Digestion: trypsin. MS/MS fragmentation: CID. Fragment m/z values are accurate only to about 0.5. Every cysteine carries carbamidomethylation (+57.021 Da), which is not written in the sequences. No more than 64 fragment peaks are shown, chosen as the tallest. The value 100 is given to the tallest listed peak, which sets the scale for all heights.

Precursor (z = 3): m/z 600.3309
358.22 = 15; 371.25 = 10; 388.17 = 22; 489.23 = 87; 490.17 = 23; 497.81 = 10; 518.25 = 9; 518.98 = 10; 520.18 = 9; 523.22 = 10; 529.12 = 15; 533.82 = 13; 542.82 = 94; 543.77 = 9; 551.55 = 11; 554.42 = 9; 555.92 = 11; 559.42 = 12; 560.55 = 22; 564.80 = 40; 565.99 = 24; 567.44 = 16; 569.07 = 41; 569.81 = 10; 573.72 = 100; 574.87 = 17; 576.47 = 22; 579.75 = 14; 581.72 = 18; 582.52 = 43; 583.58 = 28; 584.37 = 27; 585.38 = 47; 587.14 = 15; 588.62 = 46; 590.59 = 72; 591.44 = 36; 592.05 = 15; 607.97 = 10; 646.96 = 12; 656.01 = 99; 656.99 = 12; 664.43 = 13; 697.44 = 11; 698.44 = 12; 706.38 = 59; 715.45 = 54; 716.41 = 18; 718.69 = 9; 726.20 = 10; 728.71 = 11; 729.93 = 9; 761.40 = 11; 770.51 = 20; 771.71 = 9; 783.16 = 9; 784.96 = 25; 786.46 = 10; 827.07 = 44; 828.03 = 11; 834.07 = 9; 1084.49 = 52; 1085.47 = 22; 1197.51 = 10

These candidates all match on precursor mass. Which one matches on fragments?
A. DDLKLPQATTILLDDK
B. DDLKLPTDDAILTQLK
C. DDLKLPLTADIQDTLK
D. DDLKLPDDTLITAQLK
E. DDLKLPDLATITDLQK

B; DDLKLPTDDAILTQLK. The b and y ions that match come to 10 for A, 19 for B, 8 for C, 12 for D and 9 for E.

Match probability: 0.99
Peak labels: y_3-NH3 371.25; y_3 388.17; y_4 489.23; y_4 iso1 490.17; b_10 2+ 542.82; y_10 2+ 559.42; b_5 585.38; y_11 2+ 607.97; b_12-H2O 2+ 646.96; b_12 2+ 656.01; y_12 2+ or b_6-H2O 664.43; y_6-H2O or b_13-H2O 2+ 697.44; b_13 2+ 706.38; y_6 715.45; y_6 iso1 716.41; y_13 2+ 728.71; b_14 2+ 770.51; y_14 2+ 784.96; y_7 786.46; b_15 2+ 827.07; b_10 1084.49; b_10 iso1 1085.47; b_11 1197.51